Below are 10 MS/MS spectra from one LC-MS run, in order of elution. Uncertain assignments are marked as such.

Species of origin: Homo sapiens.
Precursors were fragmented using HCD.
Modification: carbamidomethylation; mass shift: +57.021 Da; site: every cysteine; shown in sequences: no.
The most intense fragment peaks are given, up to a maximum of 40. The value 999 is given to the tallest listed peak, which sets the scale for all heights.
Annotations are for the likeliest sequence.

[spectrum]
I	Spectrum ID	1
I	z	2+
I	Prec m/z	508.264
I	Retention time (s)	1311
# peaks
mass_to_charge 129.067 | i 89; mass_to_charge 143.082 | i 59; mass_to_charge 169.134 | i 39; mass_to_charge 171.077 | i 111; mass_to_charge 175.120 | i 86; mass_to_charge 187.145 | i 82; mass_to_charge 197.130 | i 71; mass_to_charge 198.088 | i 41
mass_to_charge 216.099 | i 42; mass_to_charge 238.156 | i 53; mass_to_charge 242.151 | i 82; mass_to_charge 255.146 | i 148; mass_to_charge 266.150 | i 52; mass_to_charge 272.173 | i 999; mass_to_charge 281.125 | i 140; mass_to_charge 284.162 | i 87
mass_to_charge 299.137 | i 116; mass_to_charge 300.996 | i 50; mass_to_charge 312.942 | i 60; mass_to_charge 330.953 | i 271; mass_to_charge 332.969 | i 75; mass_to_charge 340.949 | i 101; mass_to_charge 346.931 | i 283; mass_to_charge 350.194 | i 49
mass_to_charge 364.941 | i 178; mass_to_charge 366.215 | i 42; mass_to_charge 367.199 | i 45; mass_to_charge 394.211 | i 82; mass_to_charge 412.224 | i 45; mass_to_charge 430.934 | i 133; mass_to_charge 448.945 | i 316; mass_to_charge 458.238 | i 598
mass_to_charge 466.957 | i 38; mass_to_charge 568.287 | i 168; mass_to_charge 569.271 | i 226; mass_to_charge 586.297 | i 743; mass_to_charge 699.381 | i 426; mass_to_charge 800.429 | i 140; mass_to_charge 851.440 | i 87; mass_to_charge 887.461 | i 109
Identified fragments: 175.12 = y1 +R, 272.17 = y2 +P, 458.24 = y4 +GE, 586.30 = y5 +Q, 699.38 = y6 +L, 350.19 = y6++, 800.43 = y7 +T, 887.46 = y8 +S, 129.07 = b2 +GA, 216.10 = b3 +S, 255.15 = y2-NH3, 568.29 = y5-H2O, 569.27 = y5-NH3, 198.09 = b3-H2O, 299.14 = b4-H2O, 412.22 = b5-H2O, 242.15 = internal-LQ
Top hit: GASTLQGEPR
Match confidence: 0.99
Modified residues: none

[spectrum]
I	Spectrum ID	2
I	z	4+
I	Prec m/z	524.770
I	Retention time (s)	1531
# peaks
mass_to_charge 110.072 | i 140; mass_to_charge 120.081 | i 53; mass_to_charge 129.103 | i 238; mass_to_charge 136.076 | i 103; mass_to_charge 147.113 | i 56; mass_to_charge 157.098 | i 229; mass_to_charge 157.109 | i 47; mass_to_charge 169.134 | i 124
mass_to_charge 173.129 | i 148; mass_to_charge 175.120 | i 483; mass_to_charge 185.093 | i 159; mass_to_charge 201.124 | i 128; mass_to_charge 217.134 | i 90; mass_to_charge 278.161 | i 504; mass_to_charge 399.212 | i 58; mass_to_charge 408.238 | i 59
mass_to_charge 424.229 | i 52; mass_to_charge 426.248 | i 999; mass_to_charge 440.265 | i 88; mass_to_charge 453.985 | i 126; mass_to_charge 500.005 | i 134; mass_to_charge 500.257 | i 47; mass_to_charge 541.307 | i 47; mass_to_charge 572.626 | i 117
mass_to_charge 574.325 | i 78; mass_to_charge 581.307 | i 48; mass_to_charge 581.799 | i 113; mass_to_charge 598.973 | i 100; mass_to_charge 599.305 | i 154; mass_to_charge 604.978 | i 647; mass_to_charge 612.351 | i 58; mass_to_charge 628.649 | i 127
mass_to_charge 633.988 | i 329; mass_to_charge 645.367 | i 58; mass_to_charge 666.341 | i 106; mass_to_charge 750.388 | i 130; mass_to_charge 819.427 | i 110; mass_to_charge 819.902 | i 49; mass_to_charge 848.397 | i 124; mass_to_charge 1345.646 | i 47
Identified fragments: 175.12 = y1 +R, 278.16 = y4++ +SHR, 581.31 = y10++, 572.63 = y14+++, 604.98 = y15+++ +P, 453.99 = y15++++, 633.99 = y16+++ +S, 666.34 = y17+++ +P, 500.01 = y17++++, 157.11 = y1-H2O, 169.13 = a2, 110.07 = H immonium, 120.08 = F immonium, 500.26 = y17++++ isotope
Top hit: VPSPFNHRPGSHLDSHRR
Match confidence: 0.90
Modified residues: none

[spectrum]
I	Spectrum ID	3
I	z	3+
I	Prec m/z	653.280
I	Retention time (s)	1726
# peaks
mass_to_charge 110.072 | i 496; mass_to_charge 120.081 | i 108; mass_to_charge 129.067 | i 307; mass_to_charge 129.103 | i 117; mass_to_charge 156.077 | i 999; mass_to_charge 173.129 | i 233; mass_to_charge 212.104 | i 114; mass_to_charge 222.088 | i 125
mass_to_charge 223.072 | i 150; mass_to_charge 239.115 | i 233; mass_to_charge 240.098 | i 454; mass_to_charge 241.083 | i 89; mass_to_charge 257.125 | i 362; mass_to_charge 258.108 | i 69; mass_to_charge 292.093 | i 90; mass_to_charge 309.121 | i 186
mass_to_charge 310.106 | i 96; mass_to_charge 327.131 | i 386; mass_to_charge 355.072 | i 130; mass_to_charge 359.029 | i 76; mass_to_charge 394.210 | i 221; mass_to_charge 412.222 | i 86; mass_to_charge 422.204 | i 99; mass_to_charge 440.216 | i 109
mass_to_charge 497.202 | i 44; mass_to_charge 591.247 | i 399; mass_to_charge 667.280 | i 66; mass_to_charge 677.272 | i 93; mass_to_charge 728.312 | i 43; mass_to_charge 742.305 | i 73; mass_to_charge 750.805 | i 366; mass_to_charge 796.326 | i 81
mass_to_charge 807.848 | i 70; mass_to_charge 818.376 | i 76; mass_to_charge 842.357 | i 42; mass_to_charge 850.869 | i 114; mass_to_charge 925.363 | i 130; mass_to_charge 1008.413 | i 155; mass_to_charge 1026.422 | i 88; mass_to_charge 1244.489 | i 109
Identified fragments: 156.08 = y1 +H, 257.13 = y2 +T, 129.07 = y2++, 591.25 = y9++, 677.27 = y11++ +GD, 750.81 = y12++ +F, 850.87 = y14++ +SI, 258.11 = b2 +EQ, 239.12 = y2-H2O, 497.20 = y4-H2O, 1026.42 = y8-H2O, 240.10 = b2-H2O, 241.08 = b2-NH3, 327.13 = b3-H2O, 440.22 = b4-H2O, 842.36 = b14-H2O++, 110.07 = H immonium, 120.08 = F immonium
Top hit: EQSIFGDHRDEEEETH
Match confidence: 0.90
Modified residues: none

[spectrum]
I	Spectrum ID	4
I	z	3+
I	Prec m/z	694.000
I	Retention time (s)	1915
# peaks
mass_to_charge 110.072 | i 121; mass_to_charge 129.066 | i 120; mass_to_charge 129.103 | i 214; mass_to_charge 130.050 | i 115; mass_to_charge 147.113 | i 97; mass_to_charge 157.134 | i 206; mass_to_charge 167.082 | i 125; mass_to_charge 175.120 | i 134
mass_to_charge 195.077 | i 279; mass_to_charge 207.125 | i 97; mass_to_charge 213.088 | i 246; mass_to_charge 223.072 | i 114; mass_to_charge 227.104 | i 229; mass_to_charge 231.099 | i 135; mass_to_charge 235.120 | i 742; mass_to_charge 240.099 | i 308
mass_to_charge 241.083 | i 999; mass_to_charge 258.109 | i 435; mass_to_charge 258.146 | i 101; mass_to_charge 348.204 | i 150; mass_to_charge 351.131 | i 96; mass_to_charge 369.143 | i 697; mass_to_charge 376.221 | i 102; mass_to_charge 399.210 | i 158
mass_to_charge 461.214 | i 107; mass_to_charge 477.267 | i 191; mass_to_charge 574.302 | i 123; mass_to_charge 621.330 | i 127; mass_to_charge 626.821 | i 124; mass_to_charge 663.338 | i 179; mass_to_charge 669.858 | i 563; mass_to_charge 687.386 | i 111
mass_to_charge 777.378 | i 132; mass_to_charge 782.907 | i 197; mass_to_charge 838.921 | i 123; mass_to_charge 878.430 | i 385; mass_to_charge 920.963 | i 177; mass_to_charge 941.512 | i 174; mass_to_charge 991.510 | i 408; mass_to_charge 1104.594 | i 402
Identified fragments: 147.11 = y1 +K, 376.22 = y3 +TQ, 477.27 = y4 +T, 663.34 = y6 +GE, 777.38 = y7 +N, 878.43 = y8 +T, 991.51 = y9 +L, 1104.59 = y10 +L, 621.33 = y11++ +H, 669.86 = y12++ +P, 782.91 = y14++ +PE, 258.11 = b2 +QE, 129.10 = y1-H2O, 258.15 = y2-NH3, 838.92 = y15-NH3++, 240.10 = b2-H2O, 241.08 = b2-NH3, 369.14 = b3-H2O, 207.13 = internal-PH-CO, 213.09 = internal-ET-H2O, 227.10 = internal-EP, 231.10 = internal-ET, 235.12 = internal-PH, 348.20 = internal-PHL, 461.21 = internal-PEPH, 574.30 = internal-PEPHL, 687.39 = internal-PEPHLL, 110.07 = H immonium
Top hit: QEQ(+0.98)EPEPHLLTNGETTQK
Match confidence: 0.90
Modified residues: deamidation on Q3

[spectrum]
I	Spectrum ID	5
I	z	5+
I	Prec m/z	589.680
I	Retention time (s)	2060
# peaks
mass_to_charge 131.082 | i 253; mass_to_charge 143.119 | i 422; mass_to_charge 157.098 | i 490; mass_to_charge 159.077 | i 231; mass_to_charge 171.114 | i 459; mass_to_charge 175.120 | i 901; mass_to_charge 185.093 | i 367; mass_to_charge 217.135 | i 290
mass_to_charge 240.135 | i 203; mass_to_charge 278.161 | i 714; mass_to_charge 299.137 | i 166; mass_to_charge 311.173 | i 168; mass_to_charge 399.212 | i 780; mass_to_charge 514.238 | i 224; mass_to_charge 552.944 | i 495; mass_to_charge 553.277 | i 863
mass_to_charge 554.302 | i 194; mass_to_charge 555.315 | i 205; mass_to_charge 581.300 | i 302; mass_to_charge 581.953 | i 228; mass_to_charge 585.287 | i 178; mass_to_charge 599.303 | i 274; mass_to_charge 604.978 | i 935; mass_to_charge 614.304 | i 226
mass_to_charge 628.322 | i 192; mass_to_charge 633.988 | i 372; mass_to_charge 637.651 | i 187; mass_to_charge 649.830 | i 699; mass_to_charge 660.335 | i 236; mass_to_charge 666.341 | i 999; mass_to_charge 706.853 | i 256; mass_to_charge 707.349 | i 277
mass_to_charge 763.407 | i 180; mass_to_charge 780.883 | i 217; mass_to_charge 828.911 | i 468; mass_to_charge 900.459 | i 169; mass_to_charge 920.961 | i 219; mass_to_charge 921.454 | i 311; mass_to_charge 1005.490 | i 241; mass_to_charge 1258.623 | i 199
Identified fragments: 175.12 = y1 +R, 555.32 = y4 +SHR, 278.16 = y4++, 581.30 = y10++, 604.98 = y15+++, 633.99 = y16+++ +S, 666.34 = y17+++ +P
Top hit: (+42.01)-ASASAGSCDVPSPFNHRPGSHLDSHRR
Match confidence: 0.60

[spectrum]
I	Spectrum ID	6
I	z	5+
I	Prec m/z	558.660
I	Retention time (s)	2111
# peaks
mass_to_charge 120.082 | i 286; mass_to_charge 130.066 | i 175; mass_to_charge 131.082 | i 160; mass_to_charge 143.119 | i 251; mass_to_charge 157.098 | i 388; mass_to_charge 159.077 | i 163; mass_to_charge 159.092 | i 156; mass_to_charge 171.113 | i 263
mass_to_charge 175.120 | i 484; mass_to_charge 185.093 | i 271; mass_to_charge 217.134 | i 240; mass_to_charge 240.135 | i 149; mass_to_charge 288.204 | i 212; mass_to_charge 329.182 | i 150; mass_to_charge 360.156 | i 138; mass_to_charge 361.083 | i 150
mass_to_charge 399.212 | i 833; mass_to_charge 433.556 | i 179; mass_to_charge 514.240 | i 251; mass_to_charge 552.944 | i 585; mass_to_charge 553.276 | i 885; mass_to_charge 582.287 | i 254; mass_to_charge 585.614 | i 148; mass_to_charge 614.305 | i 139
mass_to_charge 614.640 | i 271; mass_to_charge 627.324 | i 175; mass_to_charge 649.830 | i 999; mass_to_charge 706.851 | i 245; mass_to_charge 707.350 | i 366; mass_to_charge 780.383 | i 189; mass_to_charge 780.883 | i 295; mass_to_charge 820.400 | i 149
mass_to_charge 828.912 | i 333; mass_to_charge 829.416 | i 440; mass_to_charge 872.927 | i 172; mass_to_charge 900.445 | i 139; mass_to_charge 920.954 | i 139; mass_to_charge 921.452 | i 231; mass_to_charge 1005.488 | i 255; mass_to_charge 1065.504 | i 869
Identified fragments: 175.12 = y1 +R, 399.21 = y3 +SH, 514.24 = y4 +D, 627.32 = y5 +L, 1005.49 = y9, 649.83 = y11++ +HR, 433.56 = y11+++, 706.85 = y12++ +N, 780.38 = y13++ +F, 828.91 = y14++ +P, 552.94 = y14+++, 920.95 = y16++ +PS, 614.31 = y16+++, 360.16 = b4, 820.40 = y14-NH3++, 131.08 = internal-SA-CO, 157.10 = internal-PS-CO, 159.08 = internal-SA, 185.09 = internal-PS, 120.08 = F immonium, 553.28 = y14+++ isotope, 614.64 = y16+++ isotope, 707.35 = y12++ isotope, 780.88 = y13++ isotope, 829.42 = y14++ isotope, 921.45 = y16++ isotope
Top hit: (+43.01)-ASASAGSCDVPSPFNHRPGSHLDSHR
Match confidence: 0.90
Modified residues: carbamylation on the N-terminus

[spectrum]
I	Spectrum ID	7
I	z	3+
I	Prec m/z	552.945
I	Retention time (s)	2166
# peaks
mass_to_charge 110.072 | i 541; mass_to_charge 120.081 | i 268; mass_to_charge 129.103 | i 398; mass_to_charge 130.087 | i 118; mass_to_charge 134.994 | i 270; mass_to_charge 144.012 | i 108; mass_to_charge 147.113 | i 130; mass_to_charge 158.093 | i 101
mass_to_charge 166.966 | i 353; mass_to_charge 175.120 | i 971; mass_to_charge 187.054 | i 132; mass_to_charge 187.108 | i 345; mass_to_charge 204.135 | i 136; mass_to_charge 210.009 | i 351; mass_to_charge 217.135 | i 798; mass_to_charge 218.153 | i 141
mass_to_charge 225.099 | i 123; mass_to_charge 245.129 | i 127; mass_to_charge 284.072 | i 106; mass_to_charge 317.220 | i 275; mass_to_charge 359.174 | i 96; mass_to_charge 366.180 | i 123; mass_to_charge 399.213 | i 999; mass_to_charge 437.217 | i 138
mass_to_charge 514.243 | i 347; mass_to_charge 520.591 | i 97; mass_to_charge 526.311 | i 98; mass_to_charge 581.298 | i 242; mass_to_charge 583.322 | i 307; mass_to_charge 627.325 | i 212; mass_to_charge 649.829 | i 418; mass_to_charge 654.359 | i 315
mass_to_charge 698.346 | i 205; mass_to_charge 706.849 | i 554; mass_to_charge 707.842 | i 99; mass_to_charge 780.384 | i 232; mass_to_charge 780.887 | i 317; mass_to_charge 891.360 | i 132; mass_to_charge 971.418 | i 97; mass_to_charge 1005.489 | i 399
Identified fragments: 175.12 = y1 +R, 399.21 = y3 +SH, 514.24 = y4 +D, 627.33 = y5 +L, 1005.49 = y9, 581.30 = y10++ +R, 649.83 = y11++ +H, 706.85 = y12++ +N, 780.38 = y13++ +F, 520.59 = y13+++, 245.13 = b2 +PF, 359.17 = b3 +N, 158.09 = y1-NH3, 698.35 = y12-NH3++, 217.14 = a2, 225.10 = internal-SH, 366.18 = internal-HLD, 110.07 = H immonium, 120.08 = F immonium, 780.89 = y13++ isotope
Top hit: PFNHRPGSHLDSHR
Match confidence: 0.99
Modified residues: none

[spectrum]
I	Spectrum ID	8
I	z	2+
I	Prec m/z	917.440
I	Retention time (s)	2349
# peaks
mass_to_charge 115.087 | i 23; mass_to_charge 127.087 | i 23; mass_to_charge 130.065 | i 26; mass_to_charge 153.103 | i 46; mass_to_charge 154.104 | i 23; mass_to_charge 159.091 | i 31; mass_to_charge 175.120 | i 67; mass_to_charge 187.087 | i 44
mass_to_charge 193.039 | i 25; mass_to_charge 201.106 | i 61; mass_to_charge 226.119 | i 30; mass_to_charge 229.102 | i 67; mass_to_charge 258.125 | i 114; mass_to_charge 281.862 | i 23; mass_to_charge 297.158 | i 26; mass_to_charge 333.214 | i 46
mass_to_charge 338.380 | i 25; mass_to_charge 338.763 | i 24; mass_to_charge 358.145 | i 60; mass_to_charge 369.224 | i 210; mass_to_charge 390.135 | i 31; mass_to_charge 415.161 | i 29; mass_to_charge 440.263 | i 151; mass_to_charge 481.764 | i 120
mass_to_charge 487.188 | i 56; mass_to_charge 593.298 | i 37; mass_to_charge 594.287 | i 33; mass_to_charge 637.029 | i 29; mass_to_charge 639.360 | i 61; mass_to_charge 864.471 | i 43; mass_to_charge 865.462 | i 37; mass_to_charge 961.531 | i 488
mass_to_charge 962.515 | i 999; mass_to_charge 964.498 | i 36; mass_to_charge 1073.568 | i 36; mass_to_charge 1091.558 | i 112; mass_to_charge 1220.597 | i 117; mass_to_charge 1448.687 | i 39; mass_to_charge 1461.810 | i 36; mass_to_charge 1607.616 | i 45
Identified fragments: 175.12 = y1 +R, 369.22 = y3 +PP, 440.26 = y4 +A, 639.36 = y6 +AQ, 865.46 = y8 +PQ(+0.98), 962.52 = y9 +P, 481.76 = y9++, 1091.56 = y10 +E, 1220.60 = y11 +E, 1448.69 = y13 +PM, 258.13 = b2 +AW, 201.11 = internal-PM-CO, 226.12 = internal-AGP, 229.10 = internal-PM, 297.16 = internal-QAP, 358.15 = internal-PME, 390.14 = internal-MEE, 487.19 = internal-PMEE, 594.29 = internal-PPQ(+0.98)AQA, 159.09 = W immonium
Top hit: AWAGPMEEPPQ(+0.98)AQAPPR
Match confidence: 0.95
Modified residues: deamidation on Q11

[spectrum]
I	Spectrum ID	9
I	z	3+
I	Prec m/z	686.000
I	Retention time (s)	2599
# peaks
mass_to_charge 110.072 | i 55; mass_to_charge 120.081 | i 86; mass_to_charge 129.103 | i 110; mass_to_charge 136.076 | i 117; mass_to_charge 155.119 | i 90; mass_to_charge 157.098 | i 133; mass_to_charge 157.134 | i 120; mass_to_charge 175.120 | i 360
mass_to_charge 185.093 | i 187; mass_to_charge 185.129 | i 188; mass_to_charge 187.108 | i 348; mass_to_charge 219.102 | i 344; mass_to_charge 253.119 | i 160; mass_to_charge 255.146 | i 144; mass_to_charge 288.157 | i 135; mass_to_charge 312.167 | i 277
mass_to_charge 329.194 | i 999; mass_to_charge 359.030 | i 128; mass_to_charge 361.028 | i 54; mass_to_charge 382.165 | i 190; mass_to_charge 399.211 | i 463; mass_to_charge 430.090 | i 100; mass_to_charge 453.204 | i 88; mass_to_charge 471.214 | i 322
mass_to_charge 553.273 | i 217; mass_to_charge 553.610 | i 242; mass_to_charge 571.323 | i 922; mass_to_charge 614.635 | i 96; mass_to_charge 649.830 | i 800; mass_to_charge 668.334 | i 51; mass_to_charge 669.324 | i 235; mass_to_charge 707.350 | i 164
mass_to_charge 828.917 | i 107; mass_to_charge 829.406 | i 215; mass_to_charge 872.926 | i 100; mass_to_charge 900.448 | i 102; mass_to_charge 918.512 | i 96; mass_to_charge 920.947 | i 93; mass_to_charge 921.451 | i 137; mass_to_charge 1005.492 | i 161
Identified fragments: 175.12 = y1 +R, 399.21 = y3 +SH, 1005.49 = y9, 649.83 = y11++ +HR, 707.35 = y12++ +N(+0.98), 872.93 = y15++ +SPF, 921.45 = y16++ +P, 614.64 = y16+++, 829.41 = b15++, 187.11 = a2, 110.07 = H immonium, 120.08 = F immonium
Top hit: DVPSPFN(+0.98)HRPGSHLDSHR
Match confidence: 0.90
Modified residues: deamidation on N7

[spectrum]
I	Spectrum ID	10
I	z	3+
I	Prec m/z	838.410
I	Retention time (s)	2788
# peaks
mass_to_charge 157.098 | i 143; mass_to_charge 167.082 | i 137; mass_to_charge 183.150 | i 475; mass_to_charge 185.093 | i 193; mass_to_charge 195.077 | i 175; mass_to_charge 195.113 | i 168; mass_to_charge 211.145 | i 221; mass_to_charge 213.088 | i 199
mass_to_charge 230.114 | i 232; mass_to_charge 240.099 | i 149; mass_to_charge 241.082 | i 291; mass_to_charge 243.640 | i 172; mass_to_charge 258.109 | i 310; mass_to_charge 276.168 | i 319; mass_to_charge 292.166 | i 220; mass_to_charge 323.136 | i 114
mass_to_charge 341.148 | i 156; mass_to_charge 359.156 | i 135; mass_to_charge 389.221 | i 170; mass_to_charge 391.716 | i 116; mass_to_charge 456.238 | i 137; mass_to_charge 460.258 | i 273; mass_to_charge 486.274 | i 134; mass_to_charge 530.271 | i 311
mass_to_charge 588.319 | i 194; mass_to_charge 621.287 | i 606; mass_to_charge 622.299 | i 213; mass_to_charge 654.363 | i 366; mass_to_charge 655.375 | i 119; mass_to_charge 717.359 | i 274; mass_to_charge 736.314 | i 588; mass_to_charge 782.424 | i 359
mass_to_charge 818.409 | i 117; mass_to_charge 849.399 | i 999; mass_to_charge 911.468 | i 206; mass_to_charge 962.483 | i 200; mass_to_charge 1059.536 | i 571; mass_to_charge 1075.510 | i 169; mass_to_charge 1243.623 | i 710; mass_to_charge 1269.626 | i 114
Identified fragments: 276.17 = y2 +TR, 621.29 = y5 +SEE, 736.31 = y6 +D, 849.40 = y7 +L, 962.48 = y8 +I, 1059.54 = y9 +P, 530.27 = y9++, 1243.62 = y11 +PS, 195.11 = b2 +PP, 292.17 = b3 +P, 389.22 = b4 +P, 486.27 = b5 +P, 654.36 = b7 +PA, 782.42 = b8 +Q, 911.47 = b9 +E, 1269.63 = b12 +TQE, 157.10 = internal-PS-CO, 167.08 = internal-PS-H2O, 183.15 = internal-PI-CO, 185.09 = internal-PS, 211.15 = internal-PI, 230.11 = internal-TQ, 240.10 = internal-QE-H2O, 258.11 = internal-QE, 341.15 = internal-QET-H2O, 359.16 = internal-QET, 460.26 = internal-PPPPA, 588.32 = internal-PPPPAQ
Top hit: PPPPPPAQETQEPSPILDSEETR as its M+1 isotope
Match confidence: 0.55
Could also be: PPPPPPAQETQ(+0.98)EPSPILDSEETR (0.35)
The extra dalton could be deamidation or an isotope peak.